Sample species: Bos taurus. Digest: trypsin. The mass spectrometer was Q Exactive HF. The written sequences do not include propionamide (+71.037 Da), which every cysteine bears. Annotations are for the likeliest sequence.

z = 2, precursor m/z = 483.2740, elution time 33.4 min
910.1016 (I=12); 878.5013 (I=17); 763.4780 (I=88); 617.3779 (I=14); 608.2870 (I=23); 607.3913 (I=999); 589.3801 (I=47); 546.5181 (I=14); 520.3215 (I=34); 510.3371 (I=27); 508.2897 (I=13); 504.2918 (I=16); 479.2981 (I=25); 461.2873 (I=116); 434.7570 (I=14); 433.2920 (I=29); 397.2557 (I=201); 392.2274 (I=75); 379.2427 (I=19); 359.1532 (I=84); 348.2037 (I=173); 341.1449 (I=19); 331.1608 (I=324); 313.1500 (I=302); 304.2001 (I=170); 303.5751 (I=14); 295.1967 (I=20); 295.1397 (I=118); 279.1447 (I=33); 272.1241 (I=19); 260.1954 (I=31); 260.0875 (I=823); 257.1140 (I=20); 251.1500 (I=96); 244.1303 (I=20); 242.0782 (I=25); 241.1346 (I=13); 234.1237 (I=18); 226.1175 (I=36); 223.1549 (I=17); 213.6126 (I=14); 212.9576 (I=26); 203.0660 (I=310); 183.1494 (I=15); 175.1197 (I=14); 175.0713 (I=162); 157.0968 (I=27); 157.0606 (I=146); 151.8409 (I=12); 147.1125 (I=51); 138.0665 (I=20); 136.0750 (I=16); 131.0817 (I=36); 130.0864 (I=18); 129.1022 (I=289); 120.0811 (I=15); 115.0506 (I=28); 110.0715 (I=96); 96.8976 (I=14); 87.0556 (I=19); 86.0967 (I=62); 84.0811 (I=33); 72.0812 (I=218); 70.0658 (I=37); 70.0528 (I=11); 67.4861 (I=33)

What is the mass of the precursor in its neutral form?
Computed: 964.533 Da. Method: (m/z − 1.00728) × 2.

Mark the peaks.
147.11 y1 +K
260.20 y2 +L
397.26 y3 +H
510.34 y4 +I
607.39 y5 +P
304.20 y5 2+
763.48 y7 +GV
878.50 y8 +D
203.07 b2 +SD
260.09 b3 +G
359.15 b4 +V
129.10 y1-H2O
130.09 y1-NH3
379.24 y3-H2O
242.08 b3-H2O
341.14 b4-H2O
175.07 a2
331.16 a4
157.10 internal-GV
223.15 internal-IH-CO
251.15 internal-IH
272.12 internal-DGV
348.20 internal-PIH
461.29 internal-PIHL
70.07 imm P
72.08 imm V
84.08 imm K-NH3
86.10 imm L/I
110.07 imm H

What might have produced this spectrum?
SDGVPIHLK [0.99]

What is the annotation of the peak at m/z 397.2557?
Ion y3 is the peak at m/z 397.2557: the last 3 residues (HLK), charge 1+.